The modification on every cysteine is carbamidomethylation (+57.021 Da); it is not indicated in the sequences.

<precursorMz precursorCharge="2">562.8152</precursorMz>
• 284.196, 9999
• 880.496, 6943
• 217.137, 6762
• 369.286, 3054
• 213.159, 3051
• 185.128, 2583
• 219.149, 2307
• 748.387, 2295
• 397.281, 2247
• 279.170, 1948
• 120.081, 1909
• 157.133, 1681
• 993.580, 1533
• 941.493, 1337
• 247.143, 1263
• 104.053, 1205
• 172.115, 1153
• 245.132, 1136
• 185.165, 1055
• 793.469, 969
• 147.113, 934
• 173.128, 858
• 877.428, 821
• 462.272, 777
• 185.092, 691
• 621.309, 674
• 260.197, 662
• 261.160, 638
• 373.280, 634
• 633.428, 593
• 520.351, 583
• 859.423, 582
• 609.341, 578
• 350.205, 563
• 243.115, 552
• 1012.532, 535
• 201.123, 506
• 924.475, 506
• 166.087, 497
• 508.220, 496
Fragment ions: 147.113 = y1 +K; 260.197 = y2 +L; 373.280 = y3 +L; 520.351 = y4 +F; 633.428 = y5 +L; 793.469 = y6 +C; 880.496 = y7 +S; 993.580 = y8 +L; 245.132 = b2 +ML; 217.137 = a2; 508.220 = internal-SCLF; 104.053 = M immonium; 120.081 = F immonium
Top hit: MLSCLFLLK
Estimated confidence: confident
Modifications: only the fixed ones | Calculated monoisotopic mass: 1123.6134 Da | Mass error: +2.2 ppm | Bond coverage: 8 of 8 | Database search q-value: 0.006 | Neutral mass: 1123.616 Da
Another precursor seems to contribute: LAGFQFPFAK (2+), giving 185.128 = b2; 462.272 = y4; 609.341 = y5; 941.493 = y8; 1012.532 = y9

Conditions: Recorded for this sample: run type: standard; material: synthetic tryptic peptide pool. MS instrument: Orbitrap Fusion ETD | fragmentation: HCD. No biological sample was used; the peptides were synthesised.